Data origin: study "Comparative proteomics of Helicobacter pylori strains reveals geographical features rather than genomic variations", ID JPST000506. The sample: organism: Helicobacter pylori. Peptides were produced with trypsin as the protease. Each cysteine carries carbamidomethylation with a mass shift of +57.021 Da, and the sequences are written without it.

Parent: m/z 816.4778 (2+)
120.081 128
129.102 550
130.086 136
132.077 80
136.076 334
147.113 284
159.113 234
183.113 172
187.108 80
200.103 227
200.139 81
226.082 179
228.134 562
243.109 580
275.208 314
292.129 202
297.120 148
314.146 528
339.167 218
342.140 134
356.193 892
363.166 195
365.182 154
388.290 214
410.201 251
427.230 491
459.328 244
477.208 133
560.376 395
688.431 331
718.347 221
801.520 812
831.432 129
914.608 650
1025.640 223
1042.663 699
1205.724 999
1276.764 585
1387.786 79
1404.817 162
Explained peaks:
1205.724	y10
356.193	b3
801.520	y7
1042.663	y9
914.608	y8
1276.764	y11
243.109	internal-NQ
228.134	b2
129.102	y1-H2O
314.146	internal-NQA
427.230	b4
560.376	y5
136.076	imm(Y)
688.431	y6
275.208	y2
147.113	y1
410.201	b4-NH3
459.328	y4
200.103	internal-QA
1025.640	y9-NH3
718.347	b6
339.167	b3-NH3
388.290	y3
292.129	internal-YQ
363.166	internal-QAY
1404.817	y12
130.086	y1-NH3
477.208	internal-NQAY
831.432	b7
200.139	a2
1387.786	y12-NH3
Best hit: LNQAYQILQTALKK
ID confidence: possible, 55%
Alternative assignments: INQAYQILQTALKK (possible, 40%)
I/L variants: identical fragment masses.